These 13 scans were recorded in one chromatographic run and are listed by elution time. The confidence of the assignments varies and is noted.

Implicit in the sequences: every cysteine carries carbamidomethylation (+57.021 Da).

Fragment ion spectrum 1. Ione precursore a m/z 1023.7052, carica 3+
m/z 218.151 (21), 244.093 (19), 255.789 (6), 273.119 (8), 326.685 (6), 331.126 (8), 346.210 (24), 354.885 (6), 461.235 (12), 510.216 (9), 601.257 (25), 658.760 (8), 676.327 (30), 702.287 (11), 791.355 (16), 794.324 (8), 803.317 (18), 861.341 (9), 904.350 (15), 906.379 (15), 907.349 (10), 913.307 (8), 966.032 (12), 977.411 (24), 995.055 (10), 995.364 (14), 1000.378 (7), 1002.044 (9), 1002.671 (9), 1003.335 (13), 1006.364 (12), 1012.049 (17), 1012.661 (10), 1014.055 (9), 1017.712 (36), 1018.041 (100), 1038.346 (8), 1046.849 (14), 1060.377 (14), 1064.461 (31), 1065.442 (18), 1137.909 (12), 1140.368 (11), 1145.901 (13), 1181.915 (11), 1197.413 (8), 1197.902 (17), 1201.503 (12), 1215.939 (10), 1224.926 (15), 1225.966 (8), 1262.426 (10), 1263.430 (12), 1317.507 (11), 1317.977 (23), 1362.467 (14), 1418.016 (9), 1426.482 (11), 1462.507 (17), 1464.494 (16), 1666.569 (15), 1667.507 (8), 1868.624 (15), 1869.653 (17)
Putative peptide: SSSSSGQSAGSDSDSDSDSDHSADDSQDQAK with a sodium ion in place of a proton (+21.982 Da) (unlocalised) - 90%
Fragment annotation: 218.151: y2, 244.093: b3-H2O, 273.119: int SGQ, 331.126: b4-H2O, 346.210: y3, 461.235: y4, 601.257: y11++, 658.760: y12++, 676.327: y6, 702.287: y13++, 791.355: y7, 794.324: y15-H2O++, 803.317: y15++, 904.350: y17++, 906.379: y8, 977.411: y9, 1003.335: b21++, 1017.712: parent-H2O+++, 1018.041: parent-NH3+++, 1038.346: b22-NH3++, 1046.849: b22++, 1060.377: b12, 1064.461: y10, 1145.901: y22++, 1197.413: b25++, 1201.503: y11, 1215.939: y24-H2O++, 1224.926: y24++, 1262.426: b14, 1263.430: b14 13C, 1317.507: y26++, 1362.467: b28++, 1426.482: b29++, 1464.494: b16, 1666.569: b18, 1868.624: b20

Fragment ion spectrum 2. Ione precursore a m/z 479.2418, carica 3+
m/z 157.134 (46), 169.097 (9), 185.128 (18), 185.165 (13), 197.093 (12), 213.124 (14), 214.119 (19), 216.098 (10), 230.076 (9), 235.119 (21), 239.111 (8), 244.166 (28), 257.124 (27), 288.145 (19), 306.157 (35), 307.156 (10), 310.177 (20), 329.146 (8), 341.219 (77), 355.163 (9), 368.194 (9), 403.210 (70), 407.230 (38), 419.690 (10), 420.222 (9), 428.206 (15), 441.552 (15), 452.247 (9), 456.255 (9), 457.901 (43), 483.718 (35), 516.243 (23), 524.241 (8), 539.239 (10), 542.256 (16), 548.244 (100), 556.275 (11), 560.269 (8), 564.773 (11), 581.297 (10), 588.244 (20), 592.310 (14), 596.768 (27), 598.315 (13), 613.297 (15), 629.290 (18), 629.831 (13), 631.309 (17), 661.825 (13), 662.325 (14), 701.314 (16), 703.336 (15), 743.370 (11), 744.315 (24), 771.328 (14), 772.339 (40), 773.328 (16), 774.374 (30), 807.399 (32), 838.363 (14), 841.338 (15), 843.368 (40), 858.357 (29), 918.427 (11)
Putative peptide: HPAPPQSQANPYK at M+1 - 98%
Fragment annotation: 235.119: b2, 288.145: b3-H2O, 306.157: b3, 310.177: y2, 403.210: b4, 407.230: y3, 592.310: y5, 703.336: y6-NH3, 807.399: y7, 918.427: y8-NH3

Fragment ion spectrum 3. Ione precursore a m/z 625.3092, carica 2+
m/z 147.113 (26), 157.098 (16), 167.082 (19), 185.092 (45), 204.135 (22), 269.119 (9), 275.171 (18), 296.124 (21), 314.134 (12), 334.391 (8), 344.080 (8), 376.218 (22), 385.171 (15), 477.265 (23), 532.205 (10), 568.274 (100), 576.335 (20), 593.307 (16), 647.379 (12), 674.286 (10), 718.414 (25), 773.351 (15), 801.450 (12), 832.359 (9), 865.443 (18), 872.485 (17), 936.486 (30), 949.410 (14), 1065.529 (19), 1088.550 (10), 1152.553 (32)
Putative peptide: PSEAM(ox)AAVTTAGK - 99%
Fragment annotation: 147.113: y1, 157.098: a2, 167.082: b2-H2O, 185.092: b2, 204.135: y2, 275.171: y3, 296.124: b3-H2O, 314.134: b3, 376.218: y4, 385.171: b4, 477.265: y5, 532.205: b5, 568.274: y12-NH3++, 576.335: y6, 593.307: parent-CH4SO++, 647.379: y7, 674.286: b7, 718.414: y8, 773.351: b8, 801.450: y9-CH4SO, 865.443: y9, 872.485: y10-CH4SO, 936.486: y10, 1065.529: y11, 1152.553: y12

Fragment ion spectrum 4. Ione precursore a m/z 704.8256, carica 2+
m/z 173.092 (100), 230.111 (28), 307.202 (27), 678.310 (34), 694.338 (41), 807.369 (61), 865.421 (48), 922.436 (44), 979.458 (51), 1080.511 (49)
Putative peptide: AEQTGGPGGSSVHAPG - 90%
Fragment annotation: 173.092: y2, 865.421: y10, 922.436: y11, 979.458: y12, 1080.511: y13

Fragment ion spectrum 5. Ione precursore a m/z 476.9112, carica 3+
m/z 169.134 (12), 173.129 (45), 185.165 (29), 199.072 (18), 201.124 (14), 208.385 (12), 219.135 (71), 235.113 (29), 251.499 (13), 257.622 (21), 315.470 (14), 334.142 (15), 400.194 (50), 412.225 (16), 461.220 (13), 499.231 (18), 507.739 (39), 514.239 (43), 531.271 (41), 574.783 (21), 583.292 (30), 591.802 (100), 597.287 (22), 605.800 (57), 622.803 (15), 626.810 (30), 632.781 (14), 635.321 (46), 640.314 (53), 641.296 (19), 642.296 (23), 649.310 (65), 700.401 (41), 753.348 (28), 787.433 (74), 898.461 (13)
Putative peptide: RQDNQSERPVSL - 99%
Fragment annotation: 201.124: y2-H2O, 219.135: y2, 257.622: b4++, 400.194: b3, 499.231: b8-NH3++, 507.739: b8++, 514.239: b4, 597.287: b10-NH3++, 605.800: b10++, 640.314: b11-H2O++, 642.296: b5, 649.310: b11++, 700.401: y6, 787.433: y7, 898.461: y8-NH3

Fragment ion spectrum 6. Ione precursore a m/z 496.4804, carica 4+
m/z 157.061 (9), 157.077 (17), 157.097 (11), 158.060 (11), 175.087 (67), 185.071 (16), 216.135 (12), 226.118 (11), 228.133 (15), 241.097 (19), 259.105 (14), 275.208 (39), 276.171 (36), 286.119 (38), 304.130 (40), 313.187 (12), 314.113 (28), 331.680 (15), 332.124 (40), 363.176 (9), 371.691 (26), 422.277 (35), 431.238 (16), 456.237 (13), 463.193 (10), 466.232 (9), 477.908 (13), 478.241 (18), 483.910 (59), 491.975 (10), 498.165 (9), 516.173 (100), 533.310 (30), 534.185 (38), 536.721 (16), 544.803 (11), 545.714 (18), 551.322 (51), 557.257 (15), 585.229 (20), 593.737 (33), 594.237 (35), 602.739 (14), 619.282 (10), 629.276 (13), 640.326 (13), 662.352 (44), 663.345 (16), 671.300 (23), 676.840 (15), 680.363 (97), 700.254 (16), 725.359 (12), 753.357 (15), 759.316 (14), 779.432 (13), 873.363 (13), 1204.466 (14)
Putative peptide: W(ox)ESDPSKDENVEEFKK - 75%
Fragment annotation: 175.087: a1, 216.135: int SK, 275.208: y2, 276.171: int FK, 304.130: a2, 313.187: int PSK, 314.113: b2-H2O, 331.680: y5-H2O++, 332.124: b2, 422.277: y3, 483.910: y12+++, 491.975: parent-H2O++++, 516.173: b4-H2O, 533.310: y4-H2O, 534.185: b4, 536.721: b9-H2O++, 545.714: b9++, 551.322: y4, 557.257: int PSKDE, 593.737: b10-H2O++, 594.237: b10-NH3++, 602.739: b10++, 662.352: y5-H2O, 663.345: y5-NH3, 671.300: int PSKDEN, 676.840: y11++, 680.363: y5, 700.254: b6-H2O, 725.359: y12++, 779.432: y6, 1204.466: b10

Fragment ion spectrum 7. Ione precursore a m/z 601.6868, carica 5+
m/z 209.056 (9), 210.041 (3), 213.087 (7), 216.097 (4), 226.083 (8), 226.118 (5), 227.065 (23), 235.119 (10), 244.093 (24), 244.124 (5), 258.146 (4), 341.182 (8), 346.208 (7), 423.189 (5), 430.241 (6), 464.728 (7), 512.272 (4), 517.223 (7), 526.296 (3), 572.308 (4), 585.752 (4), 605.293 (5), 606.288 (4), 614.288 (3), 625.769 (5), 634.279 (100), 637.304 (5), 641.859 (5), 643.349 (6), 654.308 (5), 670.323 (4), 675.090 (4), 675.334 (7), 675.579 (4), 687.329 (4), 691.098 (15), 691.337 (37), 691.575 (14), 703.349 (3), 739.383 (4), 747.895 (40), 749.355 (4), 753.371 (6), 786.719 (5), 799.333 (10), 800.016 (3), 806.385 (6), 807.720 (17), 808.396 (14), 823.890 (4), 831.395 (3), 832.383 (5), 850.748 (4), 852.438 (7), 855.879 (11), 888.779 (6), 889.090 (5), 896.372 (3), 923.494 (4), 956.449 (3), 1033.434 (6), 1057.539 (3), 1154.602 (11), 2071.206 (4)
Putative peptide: DQPDKPSEVVAKLSQDPHHM(ox)GSSGDAQK - 99%
Fragment annotation: 213.087: int PD, 216.097: a2, 226.083: b2-H2O, 226.118: int QP, 227.065: b2-NH3, 235.119: int PH, 244.093: b2, 258.146: y2-NH3, 341.182: int PDK, 346.208: y3, 423.189: y12+++, 512.272: int PSEVV, 517.223: y10++, 585.752: y11++, 605.293: y6, 625.769: y12-NH3++, 634.279: y12++, 637.304: y18+++, 654.308: int PDKPSE, 670.323: y19+++, 703.349: y20+++, 739.383: b14-NH3++, 747.895: b14++, 799.333: y15++, 807.720: y23+++, 832.383: y9-CH4SO, 855.879: y16++, 896.372: y9, 1033.434: y10

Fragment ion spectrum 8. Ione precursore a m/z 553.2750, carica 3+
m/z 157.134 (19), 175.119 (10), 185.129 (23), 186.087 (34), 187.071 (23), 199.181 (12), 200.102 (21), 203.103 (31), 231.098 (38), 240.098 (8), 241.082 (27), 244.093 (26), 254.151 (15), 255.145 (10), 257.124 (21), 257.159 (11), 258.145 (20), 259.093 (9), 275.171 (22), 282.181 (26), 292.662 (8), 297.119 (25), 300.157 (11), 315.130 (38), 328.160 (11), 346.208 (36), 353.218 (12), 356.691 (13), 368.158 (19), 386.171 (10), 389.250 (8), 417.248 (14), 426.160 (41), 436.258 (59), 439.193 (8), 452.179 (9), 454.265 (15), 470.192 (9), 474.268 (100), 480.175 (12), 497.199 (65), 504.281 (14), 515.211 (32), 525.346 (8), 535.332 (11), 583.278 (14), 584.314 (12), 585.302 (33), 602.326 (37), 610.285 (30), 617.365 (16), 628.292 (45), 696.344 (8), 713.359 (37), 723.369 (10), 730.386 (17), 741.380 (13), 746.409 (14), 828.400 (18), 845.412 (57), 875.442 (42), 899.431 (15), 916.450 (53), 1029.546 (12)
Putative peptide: EEGQALLADQQGAAQK at M+1 - 90%
Fragment annotation: 157.134: int AL-CO, 185.129: int AL, 186.087: int GQ, 187.071: int EG, 200.102: int QA, 231.098: a2, 241.082: b2-H2O, 244.093: int DQ, 257.124: int QQ, 257.159: y2-H2O, 258.145: y2-NH3, 259.093: b2, 275.171: y2, 297.119: int EGQ-H2O, 300.157: int LAD, 315.130: int EGQ, 328.160: int QGAA, 346.208: y3, 417.248: y4, 426.160: b4-H2O, 474.268: y5, 497.199: b5-H2O, 515.211: b5, 585.302: y6-NH3, 602.326: y6, 610.285: b6-H2O, 628.292: b6, 713.359: y7-NH3, 723.369: b7-H2O, 730.386: y7, 741.380: b7, 845.412: y8, 899.431: y9-NH3, 916.450: y9

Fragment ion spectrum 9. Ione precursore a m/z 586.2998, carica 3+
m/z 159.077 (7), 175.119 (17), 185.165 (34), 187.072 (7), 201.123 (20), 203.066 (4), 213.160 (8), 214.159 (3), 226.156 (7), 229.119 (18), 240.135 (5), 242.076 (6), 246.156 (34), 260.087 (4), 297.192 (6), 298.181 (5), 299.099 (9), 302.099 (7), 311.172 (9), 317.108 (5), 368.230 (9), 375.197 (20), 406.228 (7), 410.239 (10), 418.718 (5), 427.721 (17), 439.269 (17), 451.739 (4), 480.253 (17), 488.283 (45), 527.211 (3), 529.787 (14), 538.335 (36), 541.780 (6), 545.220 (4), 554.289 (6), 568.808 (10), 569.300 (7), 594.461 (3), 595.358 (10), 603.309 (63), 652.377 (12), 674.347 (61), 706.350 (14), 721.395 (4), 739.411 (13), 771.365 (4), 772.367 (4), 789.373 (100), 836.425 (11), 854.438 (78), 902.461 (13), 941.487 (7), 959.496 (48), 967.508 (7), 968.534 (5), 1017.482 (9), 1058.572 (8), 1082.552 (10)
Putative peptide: KPAAAVGGSDLDADLEAR at M+1 - 99%
Fragment annotation: 159.077: int DA-CO, 175.119: y1, 187.072: int DA, 201.123: int DL-CO, 203.066: int SD, 226.156: b2, 229.119: int DL, 240.135: int PAA, 242.076: int GSD-H2O, 246.156: y2, 260.087: int GSD, 297.192: b3, 298.181: b7++, 302.099: int DAD, 311.172: int PAAA, 317.108: int GGSD, 368.230: b4, 375.197: y3, 410.239: int PAAAV, 418.718: b10-H2O++, 427.721: b10++, 439.269: b5, 488.283: y4, 538.335: b6, 541.780: b12++, 595.358: b7, 603.309: y5, 652.377: b8, 674.347: y6, 721.395: b9-H2O, 739.411: b9, 771.365: y7-H2O, 772.367: y7-H2O 13C, 789.373: y7, 836.425: b10-H2O, 854.438: b10, 902.461: y8, 1017.482: y9, 1082.552: b12

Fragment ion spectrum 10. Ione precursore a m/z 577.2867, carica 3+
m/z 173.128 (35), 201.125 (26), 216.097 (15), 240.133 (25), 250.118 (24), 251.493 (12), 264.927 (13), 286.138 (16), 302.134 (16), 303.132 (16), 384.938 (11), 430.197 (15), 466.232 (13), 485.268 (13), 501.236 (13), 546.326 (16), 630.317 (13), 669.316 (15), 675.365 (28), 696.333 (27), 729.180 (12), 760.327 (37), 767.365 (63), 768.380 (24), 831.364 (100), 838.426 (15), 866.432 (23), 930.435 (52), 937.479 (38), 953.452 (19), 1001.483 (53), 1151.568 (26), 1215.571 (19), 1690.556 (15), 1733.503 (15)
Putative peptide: ISGASVDVAVAET(-h2o)PEM(ox)R - 20% / ISGASVDVAVAE(-h2o)TPEM(ox)R - 10% / ISGASVDVAVAETPE(-h2o)M(ox)R - 10%
The peaks do not settle the modification site.
Fragment annotation for the leading candidate: 173.128: a2, 201.125: b2, 216.097: int SGA, 240.133: b3-H2O, 286.138: int DVA, 302.134: int SVD, 303.132: int SGAS, 501.236: y9++, 630.317: b7, 696.333: y6-CH4SO, 760.327: y6, 767.365: y7-CH4SO, 831.364: y7, 866.432: y8-CH4SO, 930.435: y8, 937.479: y9-CH4SO, 1001.483: y9, 1151.568: y11-CH4SO, 1215.571: y11

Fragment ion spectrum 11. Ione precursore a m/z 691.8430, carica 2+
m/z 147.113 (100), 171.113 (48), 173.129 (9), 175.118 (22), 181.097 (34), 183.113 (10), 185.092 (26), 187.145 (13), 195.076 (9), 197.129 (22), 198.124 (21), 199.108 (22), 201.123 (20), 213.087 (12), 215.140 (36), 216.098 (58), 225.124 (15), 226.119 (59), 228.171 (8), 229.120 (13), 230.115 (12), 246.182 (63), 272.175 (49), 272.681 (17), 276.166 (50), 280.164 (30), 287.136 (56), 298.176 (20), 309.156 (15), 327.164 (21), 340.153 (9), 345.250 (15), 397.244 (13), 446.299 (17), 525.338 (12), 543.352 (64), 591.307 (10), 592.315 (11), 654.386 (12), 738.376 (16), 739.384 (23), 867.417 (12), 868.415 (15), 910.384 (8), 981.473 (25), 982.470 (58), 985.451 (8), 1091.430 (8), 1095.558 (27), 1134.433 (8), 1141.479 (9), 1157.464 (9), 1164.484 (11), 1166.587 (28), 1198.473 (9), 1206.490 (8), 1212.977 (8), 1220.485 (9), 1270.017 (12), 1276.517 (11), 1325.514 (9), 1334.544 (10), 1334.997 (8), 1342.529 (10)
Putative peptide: TNALNEFTVDTR at M+2 - 99%
Fragment annotation: 175.118: y1, 216.098: b2, 276.166: y2, 287.136: b3, 591.307: y5, 592.315: y5 13C, 738.376: y6, 739.384: y6 13C, 867.417: y7, 868.415: y7 13C, 981.473: y8, 982.470: y8 13C

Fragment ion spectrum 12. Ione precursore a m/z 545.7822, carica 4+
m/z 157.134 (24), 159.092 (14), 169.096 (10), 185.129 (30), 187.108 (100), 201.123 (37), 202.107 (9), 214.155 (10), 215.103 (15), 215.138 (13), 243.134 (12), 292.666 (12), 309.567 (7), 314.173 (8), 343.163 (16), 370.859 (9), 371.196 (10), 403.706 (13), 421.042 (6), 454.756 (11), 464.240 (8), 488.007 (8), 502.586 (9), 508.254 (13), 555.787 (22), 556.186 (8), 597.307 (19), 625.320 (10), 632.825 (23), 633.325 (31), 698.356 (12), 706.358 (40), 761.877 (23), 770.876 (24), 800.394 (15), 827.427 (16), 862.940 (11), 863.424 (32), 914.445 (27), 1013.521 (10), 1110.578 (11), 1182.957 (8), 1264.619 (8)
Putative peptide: DVQLALEFAT(-h2o)PVNTDGRHSK - 90%
Fragment annotation: 157.134: int LA-CO, 185.129: int LA, 187.108: a2, 215.103: b2, 215.138: int LE-CO, 243.134: int LE, 292.666: y5++, 314.173: int ALE, 343.163: b3, 370.859: y10+++, 371.196: y10+++ 13C, 555.787: y10++, 597.307: y11++, 632.825: y12++, 633.325: y12++ 13C, 706.358: y13++, 761.877: y14-H2O++, 770.876: y14++, 800.394: y7, 827.427: y15++, 862.940: y16++, 914.445: y8, 1013.521: y9, 1110.578: y10, 1264.619: y12

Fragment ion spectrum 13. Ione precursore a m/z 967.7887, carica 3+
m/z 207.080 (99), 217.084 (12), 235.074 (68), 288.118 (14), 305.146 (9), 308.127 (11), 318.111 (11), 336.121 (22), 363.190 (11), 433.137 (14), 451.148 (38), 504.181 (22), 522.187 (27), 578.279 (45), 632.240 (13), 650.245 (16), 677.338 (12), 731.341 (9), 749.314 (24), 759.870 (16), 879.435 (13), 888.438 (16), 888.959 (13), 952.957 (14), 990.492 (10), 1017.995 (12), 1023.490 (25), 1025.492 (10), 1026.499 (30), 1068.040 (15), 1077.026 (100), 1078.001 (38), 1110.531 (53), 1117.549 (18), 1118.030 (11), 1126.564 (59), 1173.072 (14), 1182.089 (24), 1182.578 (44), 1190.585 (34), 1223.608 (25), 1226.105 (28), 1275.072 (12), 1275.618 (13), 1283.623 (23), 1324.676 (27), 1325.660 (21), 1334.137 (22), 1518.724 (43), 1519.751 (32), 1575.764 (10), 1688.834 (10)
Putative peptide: M(diox)ATDAQVTFESAVGHTISGSTTVSQSEK - 90%
Fragment annotation: 207.080: a2, 217.084: int TD, 235.074: b2, 288.118: int ATD, 308.127: a3, 318.111: b3-H2O, 336.121: b3, 363.190: y3, 433.137: b4-H2O, 451.148: b4, 504.181: b5-H2O, 522.187: b5, 578.279: y5, 632.240: b6-H2O, 650.245: b6, 677.338: y6, 749.314: b7, 759.870: y15++, 879.435: y8, 888.438: y18++, 952.957: y19++, 1017.995: y20-NH3++, 1023.490: y10, 1026.499: y20++, 1077.026: y21++, 1110.531: y11, 1117.549: y22-H2O++, 1118.030: y22-NH3++, 1126.564: y22++, 1182.089: y23-NH3++, 1190.585: y23++, 1223.608: y12, 1226.105: y24++, 1283.623: y25++, 1324.676: y13, 1334.137: y26++, 1518.724: y15, 1688.834: y17

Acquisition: The study's record names Ramazzottius varieornatus and Hypsibius exemplaris. Digested with trypsin. Spectra were acquired by HCD fragmentation; the instrument was Orbitrap Exploris 480.